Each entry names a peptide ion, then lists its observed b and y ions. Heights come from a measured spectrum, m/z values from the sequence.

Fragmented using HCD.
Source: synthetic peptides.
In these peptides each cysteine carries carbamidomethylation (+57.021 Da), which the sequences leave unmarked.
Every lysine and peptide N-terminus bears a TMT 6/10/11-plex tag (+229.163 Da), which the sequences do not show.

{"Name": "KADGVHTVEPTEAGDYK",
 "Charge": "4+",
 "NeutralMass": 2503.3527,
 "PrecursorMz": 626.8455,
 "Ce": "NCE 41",
 "mz_values": [270.173, 294.218, 329.736, 356.219, 376.276, 387.250, 389.901, 415.760, 422.924, 465.295, 465.938, 498.289, 533.824, 539.339, 555.287, 584.348, 587.428, 633.882, 654.366, 658.465, 698.403, 711.387, 773.492, 782.425, 830.514, 911.467, 929.582, 1012.515, 1066.641, 1109.568],
 "intensity_values": [300, 100, 100, 3000, 5600, 3601, 3701, 2400, 400, 9999, 1600, 500, 8300, 7900, 200, 3601, 400, 1200, 1800, 100, 2700, 4599, 1400, 2800, 800, 1000, 1800, 600, 200, 600],
 "assignment": ["y2++", "b1++", "b2++", "b6+++", "y1", "b3++", "b7+++", "b4++", "b8+++", "b5++", "b9+++", "b10+++", "b6++", "y2", "y8++", "b7++", "b1", "b8++", "y3", "b2", "b9++", "y4", "b3", "y5", "b4", "y6", "b5", "y7", "b6", "y8"]}

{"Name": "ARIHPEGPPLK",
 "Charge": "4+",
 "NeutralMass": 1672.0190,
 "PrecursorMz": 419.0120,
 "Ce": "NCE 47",
 "mz_values": [229.158, 236.489, 293.710, 301.207, 354.229, 376.276, 402.756, 457.308, 467.277, 489.360, 495.788, 570.393, 586.413, 707.451],
 "intensity_values": [1899, 200, 200, 700, 7201, 9999, 1800, 1400, 6801, 3798, 5898, 900, 2500, 1899],
 "assignment": ["b2++", "b4+++", "y3++", "b1", "b4++", "y1", "b5++", "b2", "b6++", "y2", "b7++", "b3", "y3", "b4"]}

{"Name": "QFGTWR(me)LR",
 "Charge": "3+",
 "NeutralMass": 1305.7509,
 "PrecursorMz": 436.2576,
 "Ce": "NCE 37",
 "mz_values": [120.081, 175.119, 288.203, 322.703, 358.229, 401.738, 475.272, 505.297, 510.285, 562.319, 663.366, 949.537],
 "intensity_values": [7597, 7597, 3100, 400, 9999, 400, 1100, 2300, 900, 4099, 2099, 700],
 "assignment": ["imm. F", "y1", "y2", "y4++", "b1", "y6++", "y7++", "b2", "b6++", "b3", "b4", "y7"]}

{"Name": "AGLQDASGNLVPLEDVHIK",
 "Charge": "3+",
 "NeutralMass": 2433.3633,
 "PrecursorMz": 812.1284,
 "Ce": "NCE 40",
 "mz_values": [301.207, 313.713, 358.229, 363.247, 376.276, 420.761, 471.313, 485.282, 489.360, 541.824, 590.350, 599.371, 626.419, 714.398, 725.487, 785.435, 840.514, 872.468, 929.489, 969.557, 1043.532, 1082.641, 1156.616, 1179.693, 1255.684, 1278.762],
 "intensity_values": [1200, 1600, 1800, 300, 8100, 300, 4599, 200, 7299, 100, 700, 3899, 5297, 9901, 2300, 3999, 1100, 1899, 3300, 700, 9999, 400, 2300, 3200, 800, 200],
 "assignment": ["b1", "y3++", "b2", "y4++", "y1", "y5++", "b3", "y6++", "y2", "y7++", "y8++", "b4", "y3", "b5", "y4", "b6", "y5", "b7", "b8", "y6", "b9", "y7", "b10", "y8", "b11", "y9"]}